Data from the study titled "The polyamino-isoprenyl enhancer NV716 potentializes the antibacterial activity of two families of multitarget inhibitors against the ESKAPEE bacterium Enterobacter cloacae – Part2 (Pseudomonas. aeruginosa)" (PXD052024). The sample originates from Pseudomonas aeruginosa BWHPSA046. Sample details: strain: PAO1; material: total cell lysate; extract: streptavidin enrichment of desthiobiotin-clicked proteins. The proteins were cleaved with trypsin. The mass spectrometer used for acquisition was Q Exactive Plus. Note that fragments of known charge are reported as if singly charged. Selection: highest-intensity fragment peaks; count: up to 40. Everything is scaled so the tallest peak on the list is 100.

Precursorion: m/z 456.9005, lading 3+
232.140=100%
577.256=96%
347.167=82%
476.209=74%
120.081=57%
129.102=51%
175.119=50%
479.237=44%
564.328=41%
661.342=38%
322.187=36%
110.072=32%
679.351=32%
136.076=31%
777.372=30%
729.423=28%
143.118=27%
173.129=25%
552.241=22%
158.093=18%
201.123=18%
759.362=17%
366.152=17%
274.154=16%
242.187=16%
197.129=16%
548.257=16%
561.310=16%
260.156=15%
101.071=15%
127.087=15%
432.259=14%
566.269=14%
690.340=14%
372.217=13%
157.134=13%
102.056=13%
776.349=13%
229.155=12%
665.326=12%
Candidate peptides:
#1 GGHNLLSLTEN(+0.98)GR: 0.99
Calculated mass: 1367.6793 Da
Precursor error: +0.2 ppm
Bonds covered: 9 of 12
Protein match: NADH-quinone oxidoreductase subunit L (nuoL, Q9I0J1)
Location: 581-593
Observed mass: 1367.680 Da
Order not fixed by the main ion series: G1-N4
Matched peaks: {"immonium E": 102.056, "immonium H": 110.072, "y1-NH3": 158.093, "internal LS-CO": 173.129, "y1": 175.119, "internal LS": 201.123, "y2": 232.140, "y3": 347.167, "b4": 366.152, "y4": 476.209, "b5": 479.237, "y5": 577.256, "b7-H2O": 661.342, "b7": 679.351, "y6": 690.340, "y7-H2O": 759.362, "y7": 777.372}